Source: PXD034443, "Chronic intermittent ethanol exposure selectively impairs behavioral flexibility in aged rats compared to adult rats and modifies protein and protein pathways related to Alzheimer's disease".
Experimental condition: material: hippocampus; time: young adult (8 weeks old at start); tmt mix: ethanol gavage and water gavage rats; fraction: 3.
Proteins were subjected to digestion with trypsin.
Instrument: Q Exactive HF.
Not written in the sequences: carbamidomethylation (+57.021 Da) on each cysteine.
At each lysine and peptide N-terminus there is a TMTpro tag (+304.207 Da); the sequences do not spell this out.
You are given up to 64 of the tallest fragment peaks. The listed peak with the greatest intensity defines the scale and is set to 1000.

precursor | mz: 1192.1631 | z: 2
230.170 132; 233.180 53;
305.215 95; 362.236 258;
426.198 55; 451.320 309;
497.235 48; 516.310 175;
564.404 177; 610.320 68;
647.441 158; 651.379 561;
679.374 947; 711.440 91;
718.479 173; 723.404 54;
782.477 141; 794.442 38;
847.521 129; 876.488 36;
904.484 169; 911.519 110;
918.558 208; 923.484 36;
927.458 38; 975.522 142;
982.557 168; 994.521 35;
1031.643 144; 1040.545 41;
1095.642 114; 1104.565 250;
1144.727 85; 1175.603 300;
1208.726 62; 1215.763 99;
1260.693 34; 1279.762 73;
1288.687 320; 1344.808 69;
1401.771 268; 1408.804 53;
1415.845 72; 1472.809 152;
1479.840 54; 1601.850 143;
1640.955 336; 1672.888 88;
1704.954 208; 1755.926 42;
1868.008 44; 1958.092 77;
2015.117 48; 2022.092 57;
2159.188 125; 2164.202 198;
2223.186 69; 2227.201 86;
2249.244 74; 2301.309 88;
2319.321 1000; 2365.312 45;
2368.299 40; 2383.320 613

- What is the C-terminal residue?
  Lysine, i.e. K.

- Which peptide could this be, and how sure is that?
  GPGYPQAEALLAEAM(ox)LK
Assignment confidence: 0.99

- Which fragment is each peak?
  451.320 y1, 564.404 y2, 711.440 y3, 782.477 y4, 911.519 y5, 982.557 y6, 1095.642 y7, 1208.726 y8, 1279.762 y9, 1408.804 y10, 1479.840 y11, 1704.954 y13, 1868.008 y14, 2022.092 y16, 362.236 b1, 516.310 b3, 679.374 b4, 904.484 b6, 975.522 b7, 1104.565 b8, 1175.603 b9, 1288.687 b10, 1401.771 b11, 1472.809 b12, 1601.850 b13, 1672.888 b14, 647.441 y3-CH4SO, 718.479 y4-CH4SO, 847.521 y5-CH4SO, 918.558 y6-CH4SO, 1031.643 y7-CH4SO, 1144.727 y8-CH4SO, 1215.763 y9-CH4SO, 1344.808 y10-CH4SO, 1415.845 y11-CH4SO, 1640.955 y13-CH4SO, 1958.092 y16-CH4SO, 1755.926 b15-CH4SO, 651.379 a4, 876.488 a6, 1260.693 a10, 2383.320 prec, 426.198 internal-PQAE, 497.235 internal-PQAEA, 610.320 internal-PQAEAL, 305.215 intact tag

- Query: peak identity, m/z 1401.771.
  Ion b11 is the peak at m/z 1401.771: the first 11 residues (GPGYPQAEALL), charge 1+.

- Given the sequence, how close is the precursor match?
  The computed m/z is 1192.1630; the error is therefore +0.1 ppm.

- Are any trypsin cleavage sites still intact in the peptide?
  No missed sites.